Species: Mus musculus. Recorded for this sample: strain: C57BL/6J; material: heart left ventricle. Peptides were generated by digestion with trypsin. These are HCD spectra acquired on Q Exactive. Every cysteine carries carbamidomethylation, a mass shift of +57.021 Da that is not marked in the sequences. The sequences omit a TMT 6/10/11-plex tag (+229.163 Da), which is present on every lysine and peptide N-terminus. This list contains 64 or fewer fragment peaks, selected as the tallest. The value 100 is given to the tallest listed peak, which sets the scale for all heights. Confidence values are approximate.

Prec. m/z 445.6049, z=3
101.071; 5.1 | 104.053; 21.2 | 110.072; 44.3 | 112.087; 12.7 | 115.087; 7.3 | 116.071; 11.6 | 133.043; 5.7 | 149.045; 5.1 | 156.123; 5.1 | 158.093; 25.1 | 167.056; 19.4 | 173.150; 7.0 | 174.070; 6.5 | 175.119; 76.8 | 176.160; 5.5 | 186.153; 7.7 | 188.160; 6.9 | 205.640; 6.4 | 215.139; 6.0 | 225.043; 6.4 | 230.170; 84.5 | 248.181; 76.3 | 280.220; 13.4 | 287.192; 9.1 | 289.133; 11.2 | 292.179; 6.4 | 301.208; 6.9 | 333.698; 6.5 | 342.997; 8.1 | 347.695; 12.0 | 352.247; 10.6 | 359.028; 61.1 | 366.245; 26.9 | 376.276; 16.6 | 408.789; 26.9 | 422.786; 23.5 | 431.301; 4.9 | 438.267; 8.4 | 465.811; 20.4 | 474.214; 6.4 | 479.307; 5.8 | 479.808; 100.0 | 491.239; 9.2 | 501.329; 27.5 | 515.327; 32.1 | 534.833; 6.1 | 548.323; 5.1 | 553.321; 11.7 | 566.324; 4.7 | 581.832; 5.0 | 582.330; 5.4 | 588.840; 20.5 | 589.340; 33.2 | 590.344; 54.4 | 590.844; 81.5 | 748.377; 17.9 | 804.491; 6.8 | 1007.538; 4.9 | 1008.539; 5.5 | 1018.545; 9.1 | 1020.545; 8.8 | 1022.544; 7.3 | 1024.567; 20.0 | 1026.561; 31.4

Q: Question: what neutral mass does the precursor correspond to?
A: Subtract 1.00728 from the m/z and multiply the result by 3: 1333.793 Da.

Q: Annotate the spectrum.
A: 175.119 [y1], 491.239 [y4], 748.377 [y7], 366.245 [b3++], 422.786 [b4++], 479.808 [b5++], 515.327 [b6++], 158.093 [y1-NH3], 289.133 [y2-NH3], 474.214 [y4-NH3], 104.053 [imm M], 112.087 [imm R-NH3], 230.170 [whole tag]

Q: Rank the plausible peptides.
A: KGSINAMR
Confidence in the match: 0.99

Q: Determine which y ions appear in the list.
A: y1, y4 and y7.